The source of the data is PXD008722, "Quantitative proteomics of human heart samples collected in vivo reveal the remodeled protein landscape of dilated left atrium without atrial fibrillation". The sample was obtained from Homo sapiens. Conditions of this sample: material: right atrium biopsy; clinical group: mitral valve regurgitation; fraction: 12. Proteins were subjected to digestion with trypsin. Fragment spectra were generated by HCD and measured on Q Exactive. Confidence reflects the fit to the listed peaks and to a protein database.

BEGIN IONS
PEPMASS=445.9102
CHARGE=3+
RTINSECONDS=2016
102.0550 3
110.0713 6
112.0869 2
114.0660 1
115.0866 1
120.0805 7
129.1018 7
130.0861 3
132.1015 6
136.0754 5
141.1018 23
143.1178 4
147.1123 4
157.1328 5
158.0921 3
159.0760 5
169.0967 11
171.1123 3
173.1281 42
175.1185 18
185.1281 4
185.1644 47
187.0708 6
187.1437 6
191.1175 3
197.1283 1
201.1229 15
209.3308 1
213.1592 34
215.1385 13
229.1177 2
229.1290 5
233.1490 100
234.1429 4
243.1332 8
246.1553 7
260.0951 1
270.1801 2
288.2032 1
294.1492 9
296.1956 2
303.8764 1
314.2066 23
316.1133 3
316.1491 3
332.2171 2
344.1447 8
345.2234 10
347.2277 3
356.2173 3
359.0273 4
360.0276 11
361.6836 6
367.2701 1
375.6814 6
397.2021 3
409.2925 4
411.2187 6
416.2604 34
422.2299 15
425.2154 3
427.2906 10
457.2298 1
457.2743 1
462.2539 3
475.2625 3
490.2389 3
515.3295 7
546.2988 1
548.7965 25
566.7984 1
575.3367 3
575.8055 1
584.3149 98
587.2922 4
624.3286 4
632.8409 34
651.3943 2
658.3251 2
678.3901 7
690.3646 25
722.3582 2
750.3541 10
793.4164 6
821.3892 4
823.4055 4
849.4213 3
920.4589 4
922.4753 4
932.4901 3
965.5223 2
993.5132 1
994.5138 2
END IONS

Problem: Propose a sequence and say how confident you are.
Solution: APAFRDYVAVAR
Confidence: secure, 99%

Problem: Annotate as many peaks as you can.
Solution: 112.0869 -> R-17 immonium, 120.0805 -> F immonium, 136.0754 -> Y immonium, 141.1018 -> a2, 158.0921 -> y1-17, 169.0967 -> b2, 175.1185 -> y1, 229.1290 -> y2-17, 246.1553 -> y2, 270.1801 -> internal VAV, 345.2234 -> y3, 416.2604 -> y4, 422.2299 -> y11^3, 475.2625 -> y8^2, 490.2389 -> internal AFRD, 515.3295 -> y5, 548.7965 -> y9^2, 575.8055 -> y10-17^2, 584.3149 -> y10^2, 587.2922 -> internal PAFRD, 624.3286 -> y11-17^2, 632.8409 -> y11^2, 658.3251 -> b6, 678.3901 -> y6, 750.3541 -> internal PAFRDY, 793.4164 -> y7, 821.3892 -> b7, 920.4589 -> b8, 932.4901 -> y8-17
Likely interfering peptide: SLDLDISK, charge 2, m/z 445.74; its peaks: 147.1123 -> y1, 201.1229 -> b2, 234.1429 -> y2, 316.1491 -> b3, 347.2277 -> y3, 462.2539 -> y4, 575.3367 -> y5, 690.3646 -> y6